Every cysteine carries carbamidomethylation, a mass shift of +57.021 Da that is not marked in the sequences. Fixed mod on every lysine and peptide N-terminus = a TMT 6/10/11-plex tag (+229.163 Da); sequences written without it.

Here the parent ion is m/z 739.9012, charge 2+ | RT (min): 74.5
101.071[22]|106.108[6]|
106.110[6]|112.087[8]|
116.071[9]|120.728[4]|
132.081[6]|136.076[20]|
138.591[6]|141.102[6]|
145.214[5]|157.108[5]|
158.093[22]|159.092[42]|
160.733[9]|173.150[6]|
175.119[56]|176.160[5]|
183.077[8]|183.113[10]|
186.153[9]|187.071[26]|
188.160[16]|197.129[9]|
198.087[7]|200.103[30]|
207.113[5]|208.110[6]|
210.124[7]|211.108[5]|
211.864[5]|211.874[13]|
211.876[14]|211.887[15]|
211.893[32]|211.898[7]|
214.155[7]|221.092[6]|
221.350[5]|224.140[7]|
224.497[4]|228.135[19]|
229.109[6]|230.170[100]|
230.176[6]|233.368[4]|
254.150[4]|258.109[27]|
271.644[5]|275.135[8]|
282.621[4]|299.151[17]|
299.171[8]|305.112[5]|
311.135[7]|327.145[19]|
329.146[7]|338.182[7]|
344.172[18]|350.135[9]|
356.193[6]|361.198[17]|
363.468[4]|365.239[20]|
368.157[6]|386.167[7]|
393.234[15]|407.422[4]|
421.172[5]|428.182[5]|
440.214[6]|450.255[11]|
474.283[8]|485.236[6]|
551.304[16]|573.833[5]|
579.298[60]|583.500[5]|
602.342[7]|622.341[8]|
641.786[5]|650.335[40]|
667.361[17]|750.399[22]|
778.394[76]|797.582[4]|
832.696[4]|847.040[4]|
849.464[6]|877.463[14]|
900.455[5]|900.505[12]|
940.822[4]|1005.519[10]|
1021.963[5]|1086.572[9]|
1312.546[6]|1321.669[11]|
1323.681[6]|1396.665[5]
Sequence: YGEAQVQIWR (0.99)
Mods: only the fixed ones | Matched intensity: 56% | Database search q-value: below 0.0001 | Residues whose order the peaks leave open: none
Assigned peaks: {"101.071": "imm Q", "112.087": "imm R-NH3", "136.076": "imm Y", "157.108": "y1-H2O", "158.093": "y1-NH3", "159.092": "imm W", "175.119": "y1", "230.170": "intact tag", "258.109": "int GEA", "299.171": "int AQV", "311.135": "int EAQ-H2O", "329.146": "int EAQ", "344.172": "y2-NH3", "356.193": "int QVQ", "361.198": "y2", "365.239": "a1", "386.167": "int GEAQ", "393.234": "b1", "450.255": "b2", "474.283": "y3", "551.304": "a3", "579.298": "b3", "602.342": "y4", "622.341": "a4", "650.335": "b4", "750.399": "a5", "778.394": "b5", "849.464": "a6", "877.463": "b6", "900.505": "y7", "1005.519": "b7", "1086.572": "y9"}

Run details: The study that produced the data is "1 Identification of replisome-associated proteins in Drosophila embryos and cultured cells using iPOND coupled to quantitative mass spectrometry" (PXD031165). The sample is from Drosophila melanogaster. The proteins were cleaved with trypsin. MS2 fragmentation method: HCD.